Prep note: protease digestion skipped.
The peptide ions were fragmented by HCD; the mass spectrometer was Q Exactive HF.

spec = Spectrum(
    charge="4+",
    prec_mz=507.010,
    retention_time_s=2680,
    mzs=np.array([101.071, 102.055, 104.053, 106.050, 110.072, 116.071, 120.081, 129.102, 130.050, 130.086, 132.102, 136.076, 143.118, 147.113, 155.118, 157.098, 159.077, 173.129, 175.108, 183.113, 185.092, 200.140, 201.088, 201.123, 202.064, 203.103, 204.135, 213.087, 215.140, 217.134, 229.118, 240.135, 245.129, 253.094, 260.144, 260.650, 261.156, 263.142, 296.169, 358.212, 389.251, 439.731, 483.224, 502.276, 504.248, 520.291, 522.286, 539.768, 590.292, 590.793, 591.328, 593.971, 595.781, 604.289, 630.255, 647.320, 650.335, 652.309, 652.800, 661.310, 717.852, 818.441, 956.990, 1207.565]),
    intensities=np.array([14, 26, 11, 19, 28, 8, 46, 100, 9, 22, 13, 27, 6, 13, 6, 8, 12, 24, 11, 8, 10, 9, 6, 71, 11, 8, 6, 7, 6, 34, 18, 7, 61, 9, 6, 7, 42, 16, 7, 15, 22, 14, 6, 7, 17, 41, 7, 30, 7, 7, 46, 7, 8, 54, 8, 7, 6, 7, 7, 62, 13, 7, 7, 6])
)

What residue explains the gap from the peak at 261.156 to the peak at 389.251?
That is a gap of 128.095, so it matches lysine (K) (residue mass 128.095).

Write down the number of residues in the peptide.
18 residues long.

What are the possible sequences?
DLQHRLDEAENLAMKGGK 99%

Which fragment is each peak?
y(1) 147.113, y(2) 204.135, y(3) 261.156, y(4) 389.251, y(5) 520.291, y(5)²⁺ 260.650, y(6) 591.328, y(6)²⁺ 296.169, b(2) 229.118, b(5) 650.335, b(7)²⁺ 439.731, b(8)²⁺ 504.248, b(9)²⁺ 539.768, b(10) 1207.565, b(10)²⁺ 604.289, b(11)²⁺ 661.310, b(12)²⁺ 717.852, y(1)-H2O 129.102, y(1)-NH3 130.086, b(10)-NH3²⁺ 595.781, b(11)-H2O²⁺ 652.309, b(11)-NH3²⁺ 652.800, a(2) 201.123, int EA 201.088, int MK 260.144, Q immonium 101.071, E immonium 102.055, M immonium 104.053, H immonium 110.072

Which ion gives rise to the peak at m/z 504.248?
m/z: 504.248 | Ion: b(8)²⁺ | Description: the first 8 residues (DLQHRLDE), charge 2+

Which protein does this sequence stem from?
Fast skeletal muscle myosin heavy chain isoform 2 (G0YU49), residues 1795 to 1812; it is shared, with other genes numbering 3.

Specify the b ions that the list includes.
b2, b5, b7, b8, b9, b10, b11 and b12.